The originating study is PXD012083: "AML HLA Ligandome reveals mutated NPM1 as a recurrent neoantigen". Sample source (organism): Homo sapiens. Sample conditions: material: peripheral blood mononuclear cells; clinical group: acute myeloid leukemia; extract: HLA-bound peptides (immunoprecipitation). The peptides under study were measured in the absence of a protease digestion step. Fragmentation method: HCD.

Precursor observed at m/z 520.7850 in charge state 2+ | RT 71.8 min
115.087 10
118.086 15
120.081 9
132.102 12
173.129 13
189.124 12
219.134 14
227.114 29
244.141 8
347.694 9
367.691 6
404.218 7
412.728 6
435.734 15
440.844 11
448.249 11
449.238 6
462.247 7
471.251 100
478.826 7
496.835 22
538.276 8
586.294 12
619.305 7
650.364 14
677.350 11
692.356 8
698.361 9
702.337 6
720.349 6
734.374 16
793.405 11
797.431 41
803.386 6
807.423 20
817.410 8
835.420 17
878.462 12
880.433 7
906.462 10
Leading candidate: SRFFRGTAV - very high, 99%
Formula: C47H73N15O12; Mass error: -0.8 ppm; Share of listed intensity explained: 38%; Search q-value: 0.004; Residues the ladder does not order: S1-R2, G6-T7
Annotation: y1 at 118.086, F immonium at 120.081, y2 at 189.124, b2-NH3 at 227.114, b2 at 244.141, b5(2+) at 347.694, b6-NH3(2+) at 367.691, b8(2+) at 462.247, b4 at 538.276, y6 at 650.364, b5-NH3 at 677.350, b6-NH3 at 734.374, y7 at 797.431, b7-NH3 at 835.420, b8-NH3 at 906.462